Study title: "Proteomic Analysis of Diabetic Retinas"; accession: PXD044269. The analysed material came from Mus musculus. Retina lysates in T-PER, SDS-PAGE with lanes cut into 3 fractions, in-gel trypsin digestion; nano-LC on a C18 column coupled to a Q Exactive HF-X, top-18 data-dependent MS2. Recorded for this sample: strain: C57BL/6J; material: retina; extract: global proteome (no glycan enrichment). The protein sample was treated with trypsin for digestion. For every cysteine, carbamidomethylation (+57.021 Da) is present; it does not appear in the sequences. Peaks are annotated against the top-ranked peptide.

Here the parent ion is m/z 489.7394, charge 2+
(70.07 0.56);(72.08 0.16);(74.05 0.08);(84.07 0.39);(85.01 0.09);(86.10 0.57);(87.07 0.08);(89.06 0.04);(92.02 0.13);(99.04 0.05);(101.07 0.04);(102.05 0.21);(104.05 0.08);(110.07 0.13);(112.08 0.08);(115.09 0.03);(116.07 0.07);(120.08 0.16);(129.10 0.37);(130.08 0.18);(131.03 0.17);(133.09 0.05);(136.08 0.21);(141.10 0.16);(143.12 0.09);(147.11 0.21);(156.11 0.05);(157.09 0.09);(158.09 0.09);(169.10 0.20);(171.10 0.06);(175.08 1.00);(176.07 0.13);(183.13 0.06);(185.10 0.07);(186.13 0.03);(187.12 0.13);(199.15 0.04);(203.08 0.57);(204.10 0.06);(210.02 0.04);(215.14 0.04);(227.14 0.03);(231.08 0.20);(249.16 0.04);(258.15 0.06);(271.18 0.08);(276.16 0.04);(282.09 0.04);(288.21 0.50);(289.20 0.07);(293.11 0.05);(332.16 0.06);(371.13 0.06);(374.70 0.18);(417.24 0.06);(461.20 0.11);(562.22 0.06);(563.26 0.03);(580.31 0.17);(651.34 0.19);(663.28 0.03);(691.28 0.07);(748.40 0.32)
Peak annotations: 288.21 = y2, 417.24 = y3, 580.31 = y4, 651.34 = y5, 748.40 = y6, 374.70 = y6 2+, 231.08 = b2, 562.22 = b5, 691.28 = b6, 158.09 = y1-NH3, 271.18 = y2-NH3, 663.28 = a6, 332.16 = int(PAY), 461.20 = int(PAYE), 70.07 = imm. P, 86.10 = imm. L/I, 104.05 = imm. M, 136.08 = imm. Y
Best hit: M[+15.9949]T[-18.0106]PAYEIR, highly likely, 90%
Mods: oxidation on M1 and dehydration on T2
Molecular formula: C43H67N11O13S
Theoretical neutral mass: 977.4641 Da
Precursor mass error: +0.2 ppm
Intensity explained: 37%
Bonds covered: 5 of 7
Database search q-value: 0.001
Species: Mus musculus
Measured neutral mass: 977.464 Da